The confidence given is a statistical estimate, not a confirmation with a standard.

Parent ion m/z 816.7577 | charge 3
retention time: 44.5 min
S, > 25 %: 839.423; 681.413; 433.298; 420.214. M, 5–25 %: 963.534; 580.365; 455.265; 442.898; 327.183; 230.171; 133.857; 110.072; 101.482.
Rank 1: (+229.16)-HSGAAADIQLSDGDSITFGK(+229.16) (probable)
PTMs: a TMT 6/10/11-plex tag on the N-terminus and a TMT 6/10/11-plex tag on K20
Calculated mass: 2447.2698 Da
Mass error: -7.6 ppm
Explained intensity: 84%
Bond coverage: 5 of 19
Source protein: Persulfide dioxygenase ETHE1, mitochondrial (ethe1, Q6NWI8)
Location: 132-151
Organism: Danio rerio
Observed mass: 2447.251 Da
Order not shown by the fragments: H1-A5, A6-D7, I8-I16, G19-K20
Peak assignments:
m/z 110.072: Imm-H
m/z 230.171: cleaved tag
m/z 327.183: b5++
m/z 420.214: b7++
m/z 433.298: y2+
m/z 580.365: y3+
m/z 681.413: y4+
m/z 839.423: b7+

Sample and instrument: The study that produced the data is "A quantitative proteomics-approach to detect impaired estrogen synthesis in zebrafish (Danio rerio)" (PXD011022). Sample organism: Danio rerio. Recorded for this sample: material: liver; time: 21 days exposure. Digestion protease: trypsin. MS instrument: Q Exactive.